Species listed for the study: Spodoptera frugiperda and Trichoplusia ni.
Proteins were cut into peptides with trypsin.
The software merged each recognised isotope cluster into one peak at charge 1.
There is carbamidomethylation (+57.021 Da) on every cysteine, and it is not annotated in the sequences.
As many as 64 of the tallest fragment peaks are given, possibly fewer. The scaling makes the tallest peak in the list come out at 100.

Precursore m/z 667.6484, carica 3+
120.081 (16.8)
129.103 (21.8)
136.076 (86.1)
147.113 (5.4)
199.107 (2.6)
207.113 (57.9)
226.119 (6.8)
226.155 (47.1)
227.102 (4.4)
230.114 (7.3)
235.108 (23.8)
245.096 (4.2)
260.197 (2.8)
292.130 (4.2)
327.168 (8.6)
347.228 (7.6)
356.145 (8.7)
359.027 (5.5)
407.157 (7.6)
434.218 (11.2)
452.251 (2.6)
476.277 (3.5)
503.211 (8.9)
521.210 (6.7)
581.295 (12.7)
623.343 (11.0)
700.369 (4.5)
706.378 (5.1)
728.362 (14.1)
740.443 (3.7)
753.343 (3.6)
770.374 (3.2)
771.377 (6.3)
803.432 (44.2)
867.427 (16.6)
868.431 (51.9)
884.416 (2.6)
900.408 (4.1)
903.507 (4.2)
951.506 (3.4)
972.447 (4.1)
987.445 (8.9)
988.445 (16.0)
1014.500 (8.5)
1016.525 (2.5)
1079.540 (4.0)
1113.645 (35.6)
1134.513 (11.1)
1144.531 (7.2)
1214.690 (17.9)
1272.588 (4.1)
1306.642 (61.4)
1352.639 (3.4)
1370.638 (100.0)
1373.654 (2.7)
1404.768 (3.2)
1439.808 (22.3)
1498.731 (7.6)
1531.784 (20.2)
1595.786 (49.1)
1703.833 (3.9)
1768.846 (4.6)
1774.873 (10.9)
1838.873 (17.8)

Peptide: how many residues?
It has 17 residues.

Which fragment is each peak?
y_1 147.113 | y_2 260.197 | y_3 347.228 | y_4 476.277 | y_5 623.343 | y_6 770.374 | y_7 867.427 | y_7(2+) 434.218 | y_8 1014.500 | y_10 1272.588 | b_2 235.108 | b_3 292.130 | b_4 407.157 | b_9 987.445 | b_10 1134.513 | y_1-H2O 129.103 | y_6-CH4SO 706.378 | y_7-CH4SO 803.432 | y_9-CH4SO 1079.540 | a_2 207.113 | int(PEE) 356.145 | int(PKPE) 452.251 | int(PEEF) 503.211 | int(EFPM[Oxidation]) 521.210 | int(PKPEE) 581.295 | int(PKPEEF) 728.362 | imm(F) 120.081 | imm(Y) 136.076

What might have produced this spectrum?
* YAGDPKPEEFPM[Oxidation]FESLK | confident, 99%